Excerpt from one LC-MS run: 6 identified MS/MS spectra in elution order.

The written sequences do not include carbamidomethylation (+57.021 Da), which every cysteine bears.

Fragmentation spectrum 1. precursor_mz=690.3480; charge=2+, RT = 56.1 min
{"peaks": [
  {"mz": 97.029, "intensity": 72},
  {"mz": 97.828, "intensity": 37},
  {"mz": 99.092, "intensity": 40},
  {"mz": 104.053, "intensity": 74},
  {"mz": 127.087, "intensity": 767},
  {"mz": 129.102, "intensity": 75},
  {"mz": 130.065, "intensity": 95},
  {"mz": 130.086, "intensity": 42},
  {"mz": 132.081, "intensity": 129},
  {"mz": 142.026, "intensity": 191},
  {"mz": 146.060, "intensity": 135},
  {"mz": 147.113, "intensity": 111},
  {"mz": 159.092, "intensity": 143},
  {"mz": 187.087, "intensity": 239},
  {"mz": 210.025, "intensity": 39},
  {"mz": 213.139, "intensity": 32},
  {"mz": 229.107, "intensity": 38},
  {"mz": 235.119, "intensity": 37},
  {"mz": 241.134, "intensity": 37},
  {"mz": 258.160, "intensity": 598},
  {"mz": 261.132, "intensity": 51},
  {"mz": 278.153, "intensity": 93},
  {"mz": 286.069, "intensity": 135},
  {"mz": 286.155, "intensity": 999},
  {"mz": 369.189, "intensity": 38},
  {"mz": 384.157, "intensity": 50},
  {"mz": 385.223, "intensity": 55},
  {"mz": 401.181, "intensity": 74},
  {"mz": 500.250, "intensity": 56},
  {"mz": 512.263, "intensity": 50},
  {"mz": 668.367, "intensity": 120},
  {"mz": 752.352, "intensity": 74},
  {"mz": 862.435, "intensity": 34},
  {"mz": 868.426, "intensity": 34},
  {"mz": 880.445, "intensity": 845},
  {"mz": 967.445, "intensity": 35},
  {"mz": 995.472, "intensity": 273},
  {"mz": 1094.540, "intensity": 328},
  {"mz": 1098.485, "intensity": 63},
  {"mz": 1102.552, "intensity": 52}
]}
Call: VWVDPDRPHMK
Assignment confidence: high, 99%
Lower-ranked matches: none found
Peak assignments: 147.113 y1, 278.153 y2, 512.263 y4, 668.367 y5, 880.445 y7, 995.472 y8, 1094.540 y9, 286.155 b2, 385.223 b3, 500.250 b4, 868.426 b7, 1102.552 b9, 129.102 y1-H2O, 130.086 y1-NH3, 862.435 y7-H2O, 258.160 a2, 235.119 int. PH, 369.189 int. PDR, 401.181 int. WVD, 104.053 immonium M, 159.092 immonium W

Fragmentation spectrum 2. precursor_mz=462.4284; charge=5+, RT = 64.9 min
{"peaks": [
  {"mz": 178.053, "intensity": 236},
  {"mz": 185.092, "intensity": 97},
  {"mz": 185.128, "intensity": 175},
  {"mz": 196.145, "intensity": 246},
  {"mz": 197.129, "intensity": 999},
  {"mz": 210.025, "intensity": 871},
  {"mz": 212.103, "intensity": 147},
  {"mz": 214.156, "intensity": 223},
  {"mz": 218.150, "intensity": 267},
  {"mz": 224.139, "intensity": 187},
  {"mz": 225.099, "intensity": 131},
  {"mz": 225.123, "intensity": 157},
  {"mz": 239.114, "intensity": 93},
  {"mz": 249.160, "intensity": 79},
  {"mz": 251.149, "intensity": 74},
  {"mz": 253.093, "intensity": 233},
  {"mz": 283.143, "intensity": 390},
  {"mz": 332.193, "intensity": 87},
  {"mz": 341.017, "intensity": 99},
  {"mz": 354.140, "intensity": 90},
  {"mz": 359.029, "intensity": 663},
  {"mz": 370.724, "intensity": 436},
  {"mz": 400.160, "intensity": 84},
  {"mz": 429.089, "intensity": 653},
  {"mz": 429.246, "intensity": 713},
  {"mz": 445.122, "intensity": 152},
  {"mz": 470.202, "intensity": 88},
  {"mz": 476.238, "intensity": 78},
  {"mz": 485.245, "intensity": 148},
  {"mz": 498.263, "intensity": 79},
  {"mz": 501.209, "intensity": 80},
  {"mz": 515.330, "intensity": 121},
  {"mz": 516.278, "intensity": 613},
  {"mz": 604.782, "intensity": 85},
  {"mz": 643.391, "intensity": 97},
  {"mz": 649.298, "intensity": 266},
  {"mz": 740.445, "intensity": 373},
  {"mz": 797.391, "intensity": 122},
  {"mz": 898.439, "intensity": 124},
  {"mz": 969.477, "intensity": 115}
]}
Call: QLYFDHTPSHLATSGHSPNAK
Assignment confidence: fairly high, 90%
Lower-ranked matches: none found
Peak assignments: 218.150 y2, 332.193 y3, 429.246 y4, 516.278 y5, 797.391 y8, 898.439 y9, 969.477 y10, 485.245 y10^2, 498.263 y5-H2O, 476.238 y10-H2O^2, 224.139 b2-H2O, 225.123 b2-NH3, 649.298 b5-H2O, 604.782 b10-H2O^2, 214.156 a2, 354.140 int. DHT, 400.160 int. FDH, 501.209 int. FDHT

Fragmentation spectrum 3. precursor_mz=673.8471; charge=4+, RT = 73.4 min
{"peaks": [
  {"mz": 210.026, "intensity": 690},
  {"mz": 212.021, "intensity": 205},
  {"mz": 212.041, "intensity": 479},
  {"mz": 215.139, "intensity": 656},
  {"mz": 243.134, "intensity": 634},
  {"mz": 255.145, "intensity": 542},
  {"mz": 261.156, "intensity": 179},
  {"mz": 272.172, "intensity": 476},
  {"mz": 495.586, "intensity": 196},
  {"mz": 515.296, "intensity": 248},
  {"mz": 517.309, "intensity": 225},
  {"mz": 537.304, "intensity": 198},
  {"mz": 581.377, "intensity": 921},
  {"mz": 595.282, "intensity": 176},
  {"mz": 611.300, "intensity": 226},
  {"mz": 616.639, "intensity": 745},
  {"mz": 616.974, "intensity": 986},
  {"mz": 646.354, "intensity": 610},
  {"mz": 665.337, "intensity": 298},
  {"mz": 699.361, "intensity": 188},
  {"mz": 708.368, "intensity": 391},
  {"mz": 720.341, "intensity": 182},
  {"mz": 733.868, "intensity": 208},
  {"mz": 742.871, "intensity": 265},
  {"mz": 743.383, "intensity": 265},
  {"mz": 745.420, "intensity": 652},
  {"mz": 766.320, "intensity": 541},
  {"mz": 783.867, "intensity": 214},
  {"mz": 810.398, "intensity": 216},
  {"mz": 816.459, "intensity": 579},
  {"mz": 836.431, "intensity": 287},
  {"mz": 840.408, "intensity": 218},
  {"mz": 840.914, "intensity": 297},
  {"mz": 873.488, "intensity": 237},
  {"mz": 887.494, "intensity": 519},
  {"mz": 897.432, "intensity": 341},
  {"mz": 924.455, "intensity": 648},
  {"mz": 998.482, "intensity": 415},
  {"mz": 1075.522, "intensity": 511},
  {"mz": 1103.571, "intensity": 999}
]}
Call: ARNPQHTLRGEHSPLTSTGDLYNK
Assignment confidence: fairly high, 90%
Lower-ranked matches: none found
Peak assignments: 261.156 y2, 537.304 y4, 810.398 y7, 897.432 y8, 998.482 y9, 699.361 b12^2, 742.871 b13^2, 495.586 b13^3, 733.868 b13-H2O^2
Probably mixed in: IESEAAVEAATVR (2+), giving 243.134 b2, 517.309 y5, 646.354 y6, 745.420 y7, 816.459 y8, 887.494 y9, 1103.571 y11

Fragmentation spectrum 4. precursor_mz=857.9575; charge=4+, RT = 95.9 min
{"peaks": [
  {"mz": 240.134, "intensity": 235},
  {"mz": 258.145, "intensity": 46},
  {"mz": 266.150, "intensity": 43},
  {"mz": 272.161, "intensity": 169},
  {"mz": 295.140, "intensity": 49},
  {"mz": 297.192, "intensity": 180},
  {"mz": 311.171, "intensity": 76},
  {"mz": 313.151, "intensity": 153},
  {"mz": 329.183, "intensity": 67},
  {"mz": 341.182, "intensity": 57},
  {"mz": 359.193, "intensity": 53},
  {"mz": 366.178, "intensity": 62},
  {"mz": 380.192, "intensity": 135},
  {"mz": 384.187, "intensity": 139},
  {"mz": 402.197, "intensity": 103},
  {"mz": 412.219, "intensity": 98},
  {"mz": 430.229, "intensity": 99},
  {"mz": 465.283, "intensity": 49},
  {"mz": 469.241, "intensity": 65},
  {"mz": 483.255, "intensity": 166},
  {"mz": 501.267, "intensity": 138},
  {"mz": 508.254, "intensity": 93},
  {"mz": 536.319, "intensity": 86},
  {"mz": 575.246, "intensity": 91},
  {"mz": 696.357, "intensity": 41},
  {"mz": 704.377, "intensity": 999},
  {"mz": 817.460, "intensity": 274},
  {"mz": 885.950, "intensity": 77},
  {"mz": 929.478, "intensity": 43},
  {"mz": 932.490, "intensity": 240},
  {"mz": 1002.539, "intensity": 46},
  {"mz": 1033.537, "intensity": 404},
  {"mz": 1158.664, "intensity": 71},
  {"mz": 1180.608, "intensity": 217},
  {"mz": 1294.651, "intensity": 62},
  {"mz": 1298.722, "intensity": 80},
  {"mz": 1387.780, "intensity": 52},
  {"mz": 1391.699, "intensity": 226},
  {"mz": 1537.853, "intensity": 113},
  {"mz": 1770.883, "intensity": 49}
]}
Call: TAVSAAPAAPAKPAPAKGTPPANPNFTDIPVTTMR
Assignment confidence: fairly high, 90%
Lower-ranked matches: none found
Peak assignments: 508.254 y4, 704.377 y6, 817.460 y7, 932.490 y8, 1033.537 y9, 1180.608 y10, 1294.651 y11, 1391.699 y12, 696.357 y12^2, 1770.883 y16, 885.950 y16^2, 272.161 b3, 359.193 b4, 430.229 b5, 501.267 b6, 341.182 b4-H2O, 412.219 b5-H2O, 483.255 b6-H2O, 240.134 int. AAP, 258.145 int. AVS, 266.150 int. PAP, 297.192 int. PAK, 311.171 int. AAPA, 329.183 int. AVSA, 380.192 int. PPAN, 465.283 int. PAKPA, 536.319 int. PAAPAK, 575.246 int. PNFTD

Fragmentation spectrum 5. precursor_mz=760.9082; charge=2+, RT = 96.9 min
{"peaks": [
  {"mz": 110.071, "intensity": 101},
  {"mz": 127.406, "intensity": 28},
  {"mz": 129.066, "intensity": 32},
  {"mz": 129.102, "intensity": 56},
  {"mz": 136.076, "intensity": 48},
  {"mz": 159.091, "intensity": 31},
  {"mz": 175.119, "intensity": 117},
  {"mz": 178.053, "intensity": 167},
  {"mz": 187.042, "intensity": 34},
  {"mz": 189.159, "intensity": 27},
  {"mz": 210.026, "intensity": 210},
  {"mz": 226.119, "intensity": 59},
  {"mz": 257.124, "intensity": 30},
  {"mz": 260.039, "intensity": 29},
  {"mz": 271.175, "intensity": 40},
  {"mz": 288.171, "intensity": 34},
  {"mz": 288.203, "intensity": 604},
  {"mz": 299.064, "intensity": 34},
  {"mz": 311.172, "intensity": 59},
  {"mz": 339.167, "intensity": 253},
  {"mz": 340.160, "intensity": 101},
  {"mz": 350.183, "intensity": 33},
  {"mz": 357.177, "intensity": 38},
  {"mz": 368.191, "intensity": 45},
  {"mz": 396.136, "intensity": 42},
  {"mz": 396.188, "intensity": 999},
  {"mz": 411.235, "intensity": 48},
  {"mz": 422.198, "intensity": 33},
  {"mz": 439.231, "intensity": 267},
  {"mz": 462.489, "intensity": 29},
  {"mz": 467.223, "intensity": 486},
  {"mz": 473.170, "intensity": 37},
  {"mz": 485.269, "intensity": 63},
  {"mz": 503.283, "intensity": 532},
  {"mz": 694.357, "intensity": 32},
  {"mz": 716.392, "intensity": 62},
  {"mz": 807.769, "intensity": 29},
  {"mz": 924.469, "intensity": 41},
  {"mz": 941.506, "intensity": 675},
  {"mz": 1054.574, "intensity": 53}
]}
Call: (pyro)-QVGAGAIPQNVPGTTK
Assignment confidence: fairly high, 90%
Lower-ranked matches: none found
Peak assignments: 503.283 y5, 716.392 y7, 941.506 y9, 339.167 b4, 396.188 b5, 467.223 b6, 129.102 y1-H2O, 485.269 y5-H2O, 311.172 a4, 368.191 a5, 439.231 a6, 129.066 int. GA, 226.119 int. PQ, 257.124 int. GAGA, 340.160 int. PQN, 357.177 int. PGTT

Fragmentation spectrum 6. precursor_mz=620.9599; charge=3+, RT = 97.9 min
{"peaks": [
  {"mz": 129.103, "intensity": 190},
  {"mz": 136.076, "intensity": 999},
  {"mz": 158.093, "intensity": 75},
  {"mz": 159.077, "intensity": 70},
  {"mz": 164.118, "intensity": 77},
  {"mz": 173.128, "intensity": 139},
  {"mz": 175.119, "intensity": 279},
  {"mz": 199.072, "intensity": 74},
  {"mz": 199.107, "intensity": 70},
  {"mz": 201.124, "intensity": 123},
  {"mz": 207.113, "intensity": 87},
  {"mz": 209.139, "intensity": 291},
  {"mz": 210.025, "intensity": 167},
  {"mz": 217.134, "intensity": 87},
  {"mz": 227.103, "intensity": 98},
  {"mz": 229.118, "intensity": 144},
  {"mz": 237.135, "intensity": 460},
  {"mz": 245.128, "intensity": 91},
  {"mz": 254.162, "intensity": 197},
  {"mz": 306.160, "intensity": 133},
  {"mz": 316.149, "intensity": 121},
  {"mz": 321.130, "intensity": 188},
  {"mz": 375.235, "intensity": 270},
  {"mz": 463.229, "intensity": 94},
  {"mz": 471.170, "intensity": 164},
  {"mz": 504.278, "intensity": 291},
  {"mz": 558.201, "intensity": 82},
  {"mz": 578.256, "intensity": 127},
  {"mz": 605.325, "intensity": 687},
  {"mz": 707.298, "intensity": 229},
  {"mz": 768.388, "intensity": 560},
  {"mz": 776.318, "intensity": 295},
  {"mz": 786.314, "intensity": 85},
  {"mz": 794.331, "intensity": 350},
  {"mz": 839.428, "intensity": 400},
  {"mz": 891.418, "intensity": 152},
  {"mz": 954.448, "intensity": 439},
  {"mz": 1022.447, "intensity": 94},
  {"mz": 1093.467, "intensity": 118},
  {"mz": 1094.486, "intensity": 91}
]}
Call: HVPEDESLDAYTESLR
Assignment confidence: high, 99%
Lower-ranked matches: none found
Peak assignments: 175.119 y1, 375.235 y3, 504.278 y4, 605.325 y5, 768.388 y6, 839.428 y7, 954.448 y8, 237.135 b2, 463.229 b4, 578.256 b5, 707.298 b6, 794.331 b7, 1022.447 b9, 158.093 y1-NH3, 776.318 b7-H2O, 209.139 a2, 173.128 int. SL-CO, 199.107 int. PE-CO, 201.124 int. SL, 227.103 int. PE, 229.118 int. LD, 316.149 int. SLD, 471.170 int. PEDE, 558.201 int. PEDES, 136.076 immonium Y

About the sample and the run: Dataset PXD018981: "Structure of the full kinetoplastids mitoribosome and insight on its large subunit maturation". Organisms in this study: Leishmania tarentolae and Trypanosoma cruzi cruzi. Cryo-EM study of mitoribosomes purified from the kinetoplastid parasites Leishmania tarentolae and Trypanosoma cruzi. Proteomics of the purified mitoribosome samples identifies their protein composition. The two species are analysed separately, without a treatment comparison. Digestion was done with trypsin. Spectra from Q Exactive, fragmentation method HCD.